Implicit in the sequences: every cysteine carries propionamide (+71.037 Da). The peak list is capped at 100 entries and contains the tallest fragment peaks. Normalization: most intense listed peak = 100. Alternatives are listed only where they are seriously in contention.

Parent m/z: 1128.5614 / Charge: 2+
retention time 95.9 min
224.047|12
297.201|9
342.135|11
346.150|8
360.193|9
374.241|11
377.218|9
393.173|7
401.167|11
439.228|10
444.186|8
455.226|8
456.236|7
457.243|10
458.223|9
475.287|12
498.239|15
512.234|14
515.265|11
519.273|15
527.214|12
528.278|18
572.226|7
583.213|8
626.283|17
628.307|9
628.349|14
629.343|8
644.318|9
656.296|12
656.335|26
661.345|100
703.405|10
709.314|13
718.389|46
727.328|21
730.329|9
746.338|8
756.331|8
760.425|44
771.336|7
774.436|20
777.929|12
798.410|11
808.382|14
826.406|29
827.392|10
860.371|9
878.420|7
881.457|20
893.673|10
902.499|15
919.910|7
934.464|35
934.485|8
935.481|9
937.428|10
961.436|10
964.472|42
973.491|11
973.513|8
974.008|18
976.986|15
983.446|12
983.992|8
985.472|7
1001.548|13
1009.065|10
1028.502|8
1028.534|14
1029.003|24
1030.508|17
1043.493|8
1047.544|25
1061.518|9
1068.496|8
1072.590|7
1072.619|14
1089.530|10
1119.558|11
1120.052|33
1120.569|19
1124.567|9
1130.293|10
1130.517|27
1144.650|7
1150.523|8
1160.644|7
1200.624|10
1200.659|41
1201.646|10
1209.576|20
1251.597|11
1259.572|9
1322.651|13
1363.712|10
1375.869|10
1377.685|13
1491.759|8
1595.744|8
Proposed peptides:
#1 SIQQGFCFNILCVGETGIGK: firm
PTMs: only the fixed ones
Chemical formula: C99H158N26O30S2
Theoretical neutral mass: 2255.1079 Da
Bonds covered: 11 of 19
Protein's organism: Homo sapiens
Observed mass: 2255.108 Da
Order not shown by the fragments: S1-I2, G5-F6, C7-N9, G14-E15, G17-K20
Peak identities: [(374.241, "y4"), (439.228, "b4-H2O"), (457.243, "b4"), (475.287, "y5"), (515.265, "y10-H2O^2+"), (644.318, "y7-NH3"), (661.345, "y7"), (760.425, "y8"), (798.410, "y14^2+"), (934.464, "y9"), (964.472, "y17^2+"), (1028.502, "y18^2+"), (1030.508, "y10-NH3"), (1047.544, "y10"), (1119.558, "p-H2O^2+"), (1120.052, "p-NH3^2+"), (1160.644, "y11"), (1209.576, "b10"), (1322.651, "b11"), (1595.744, "b13")]

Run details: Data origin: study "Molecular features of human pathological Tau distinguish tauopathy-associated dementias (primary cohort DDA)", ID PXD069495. Taxonomy: Homo sapiens. Recorded for this sample: material: cerebral cortex; clinical group: Alzheimer disease; extract: sarkosyl-insoluble fraction. Proteolysis: trypsin. Note that the instrument was timsTOF Pro.